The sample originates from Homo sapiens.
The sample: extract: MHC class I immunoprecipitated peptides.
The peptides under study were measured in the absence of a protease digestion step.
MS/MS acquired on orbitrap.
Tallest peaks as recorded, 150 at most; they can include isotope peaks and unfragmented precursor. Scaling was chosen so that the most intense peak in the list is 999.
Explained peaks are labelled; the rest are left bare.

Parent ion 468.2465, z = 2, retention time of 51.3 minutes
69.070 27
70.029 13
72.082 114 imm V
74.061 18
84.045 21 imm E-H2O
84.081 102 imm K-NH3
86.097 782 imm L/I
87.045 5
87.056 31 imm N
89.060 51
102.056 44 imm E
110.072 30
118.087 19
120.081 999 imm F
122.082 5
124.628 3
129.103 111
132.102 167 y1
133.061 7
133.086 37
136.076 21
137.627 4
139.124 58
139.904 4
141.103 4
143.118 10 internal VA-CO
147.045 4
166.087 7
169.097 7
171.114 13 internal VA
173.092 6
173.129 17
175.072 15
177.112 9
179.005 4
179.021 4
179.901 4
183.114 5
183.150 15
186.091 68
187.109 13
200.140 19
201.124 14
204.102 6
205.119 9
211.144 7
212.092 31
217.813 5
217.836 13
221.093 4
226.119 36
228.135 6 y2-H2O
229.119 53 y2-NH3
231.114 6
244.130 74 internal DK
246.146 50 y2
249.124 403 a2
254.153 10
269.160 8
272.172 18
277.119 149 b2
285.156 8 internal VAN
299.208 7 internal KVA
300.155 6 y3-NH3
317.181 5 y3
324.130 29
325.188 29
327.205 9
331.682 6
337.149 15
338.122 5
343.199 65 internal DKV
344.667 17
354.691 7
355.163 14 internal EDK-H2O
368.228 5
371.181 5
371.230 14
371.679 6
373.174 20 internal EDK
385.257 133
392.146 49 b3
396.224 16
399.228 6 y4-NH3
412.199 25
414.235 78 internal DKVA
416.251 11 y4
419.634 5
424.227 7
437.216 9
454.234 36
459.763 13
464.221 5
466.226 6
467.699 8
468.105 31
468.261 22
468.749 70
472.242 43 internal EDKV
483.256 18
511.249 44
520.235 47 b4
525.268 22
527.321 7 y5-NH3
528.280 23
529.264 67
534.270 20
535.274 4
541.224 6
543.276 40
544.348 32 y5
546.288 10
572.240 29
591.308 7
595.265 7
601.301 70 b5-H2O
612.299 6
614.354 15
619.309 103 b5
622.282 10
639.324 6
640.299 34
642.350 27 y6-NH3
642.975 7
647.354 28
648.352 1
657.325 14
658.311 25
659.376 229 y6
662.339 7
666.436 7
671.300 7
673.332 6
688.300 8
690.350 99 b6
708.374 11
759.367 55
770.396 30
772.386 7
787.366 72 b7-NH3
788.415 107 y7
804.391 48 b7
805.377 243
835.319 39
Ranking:
1. FEDKVANI (near certain, 99%)
PTMs: none; Formula: C42H66N10O14; Error: +2.6 ppm; Backbone bonds with an ion: 7 of 7; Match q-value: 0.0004; Protein: Dolichyl pyrophosphate Man9GlcNAc2 alpha-1,3-glucosyltransferase (ALG6, Q9Y672); Residues: 271-278; Observed mass: 934.478 Da; Order not shown by the fragments: none